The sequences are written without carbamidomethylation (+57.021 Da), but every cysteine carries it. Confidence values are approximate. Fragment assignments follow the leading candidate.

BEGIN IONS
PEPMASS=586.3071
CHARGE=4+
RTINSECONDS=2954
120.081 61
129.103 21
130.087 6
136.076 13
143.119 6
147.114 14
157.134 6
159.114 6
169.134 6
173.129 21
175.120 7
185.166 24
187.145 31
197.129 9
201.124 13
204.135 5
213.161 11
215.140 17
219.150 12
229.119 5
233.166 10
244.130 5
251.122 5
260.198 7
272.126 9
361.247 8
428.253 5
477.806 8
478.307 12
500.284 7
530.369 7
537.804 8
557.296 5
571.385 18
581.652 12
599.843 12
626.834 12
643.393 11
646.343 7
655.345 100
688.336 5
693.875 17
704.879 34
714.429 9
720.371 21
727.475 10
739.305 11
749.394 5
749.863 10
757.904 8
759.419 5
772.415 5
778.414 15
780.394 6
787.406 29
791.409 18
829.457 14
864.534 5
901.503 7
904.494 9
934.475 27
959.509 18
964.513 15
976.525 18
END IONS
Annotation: 655.345 y13++, 120.081 imm. F, 704.879 y14++, 187.145 internal IT-CO, 787.406 b7, 934.475 b8, 129.103 y1-H2O, 571.385 y5, 215.140 internal IT, 778.414 y15++, 147.114 y1, 201.124 internal EV-CO, 626.834 y12++, 727.475 y7, 197.129 internal VP, 361.247 y3, 646.343 y13-H2O++, 260.198 y2, 169.134 internal VP-CO, 130.087 y1-NH3, 557.296 b5, 864.534 y8, 229.119 internal EV, 428.253 b4
Candidate: LKGEEVMFVGGSDEHGVPITIK (confidence 0.98)
Modified residues: none | Molecular formula: C104H168N26O33S | Share of listed intensity explained: 52% | Bonds covered: 12 of 21 | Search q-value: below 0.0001 | Residues whose order the peaks leave open: L1-E4, V6-M7, G11-E14, G16-V17, P18-I19

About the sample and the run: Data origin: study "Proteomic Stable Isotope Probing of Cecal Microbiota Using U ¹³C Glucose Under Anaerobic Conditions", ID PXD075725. Experimental condition: organism: mouse cecal microbiota; treatment: 100% U-13C glucose labelling; medium: deoxygenated M9 medium with 0.3 g/L sodium thioglycolate; setting: anaerobic incubation. The protein sample was treated with trypsin for digestion. Instrument = Orbitrap Fusion Lumos; fragmentation = HCD.